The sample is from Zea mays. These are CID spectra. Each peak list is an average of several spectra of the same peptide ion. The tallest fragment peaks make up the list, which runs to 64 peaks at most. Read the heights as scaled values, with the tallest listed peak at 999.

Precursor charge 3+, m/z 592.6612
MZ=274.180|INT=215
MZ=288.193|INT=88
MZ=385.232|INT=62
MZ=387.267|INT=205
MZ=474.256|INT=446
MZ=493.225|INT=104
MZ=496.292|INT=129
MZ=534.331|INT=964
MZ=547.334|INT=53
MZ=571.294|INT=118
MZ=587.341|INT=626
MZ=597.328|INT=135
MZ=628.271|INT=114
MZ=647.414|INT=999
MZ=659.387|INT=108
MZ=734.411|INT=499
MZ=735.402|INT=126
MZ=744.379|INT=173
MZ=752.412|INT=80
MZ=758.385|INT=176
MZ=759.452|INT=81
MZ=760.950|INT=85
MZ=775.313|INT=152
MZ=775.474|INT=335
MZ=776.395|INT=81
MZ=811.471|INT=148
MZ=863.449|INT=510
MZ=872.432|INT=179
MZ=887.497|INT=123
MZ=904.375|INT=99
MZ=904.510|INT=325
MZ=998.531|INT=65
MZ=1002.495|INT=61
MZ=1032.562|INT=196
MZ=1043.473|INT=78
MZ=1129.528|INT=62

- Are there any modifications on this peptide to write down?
  None.

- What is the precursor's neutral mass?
  By the relation M = (m/z − 1.00728) × 3, M is 1774.962 Da.

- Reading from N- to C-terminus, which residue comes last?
  Arginine (R).

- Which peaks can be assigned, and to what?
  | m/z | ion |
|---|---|
| 274.180 | y2 |
| 387.267 | y3 |
| 534.331 | y4 |
| 647.414 | y5 |
| 775.474 | y6 |
| 904.510 | y7 |
| 1032.562 | y8 |
| 744.379 | b6 |
| 872.432 | b7 |
| 1129.528 | b9 |
| 887.497 | y7-NH3 |
| 496.292 | b4-H2O |
| 597.328 | b5-H2O |

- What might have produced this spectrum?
  LLWTTEQEQLFIVR, probability 0.99

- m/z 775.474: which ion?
  Ion: y6. m/z: 775.474. Corresponds to the last 6 residues (QLFIVR), charge 1+.

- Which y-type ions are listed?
  y2, y3, y4, y5, y6, y7 and y8.

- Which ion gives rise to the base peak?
  The ion y5 gives the peak at m/z 647.414; it corresponds to the last 5 residues (LFIVR), charge 1+.